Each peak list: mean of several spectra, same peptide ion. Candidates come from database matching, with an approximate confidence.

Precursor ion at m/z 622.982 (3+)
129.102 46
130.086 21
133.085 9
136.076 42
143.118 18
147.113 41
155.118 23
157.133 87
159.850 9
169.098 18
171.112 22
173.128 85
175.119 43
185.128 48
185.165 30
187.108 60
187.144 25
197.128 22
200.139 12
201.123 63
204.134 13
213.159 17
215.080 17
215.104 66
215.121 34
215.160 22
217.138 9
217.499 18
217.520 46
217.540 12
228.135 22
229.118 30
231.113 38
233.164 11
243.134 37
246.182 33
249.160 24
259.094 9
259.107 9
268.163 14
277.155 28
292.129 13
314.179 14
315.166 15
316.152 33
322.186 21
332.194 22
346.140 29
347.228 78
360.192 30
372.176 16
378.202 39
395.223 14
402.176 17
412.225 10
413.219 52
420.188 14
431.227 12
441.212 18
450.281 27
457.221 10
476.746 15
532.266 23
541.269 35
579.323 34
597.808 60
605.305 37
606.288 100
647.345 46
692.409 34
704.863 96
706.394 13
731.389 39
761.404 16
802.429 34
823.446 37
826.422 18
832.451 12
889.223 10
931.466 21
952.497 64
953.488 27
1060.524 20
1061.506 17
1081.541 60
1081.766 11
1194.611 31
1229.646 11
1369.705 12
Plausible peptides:
* E[Glu->pyro-Glu]FSIDVLEEMLEKFR | 0.99
Mods: cyclisation to pyroglutamate on E1 | Calculated monoisotopic mass: 1865.9233 Da | Share of listed intensity explained: 31% | Species: Escherichia coli
Explained peaks: 175.119 [y1], 231.113 [a2], 259.107 [b2], 316.152 [int SID], 322.186 [y2], 346.140 [b3], 372.176 [int LEE], 412.225 [y6 2+], 441.212 [b4-H2O], 450.281 [y3], 457.221 [int DVLE], 476.746 [y7 2+], 532.266 [y8-H2O 2+], 541.269 [y8 2+], 579.323 [y4], 597.808 [y9 2+], 647.345 [y10 2+], 692.409 [y5], 704.863 [y11 2+], 761.404 [y12 2+], 823.446 [y6], 952.497 [y7], 953.488 [y7 13C], 1081.541 [y8], 1194.611 [y9]

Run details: Sample: Escherichia coli. For these spectra the fragmentation method was HCD.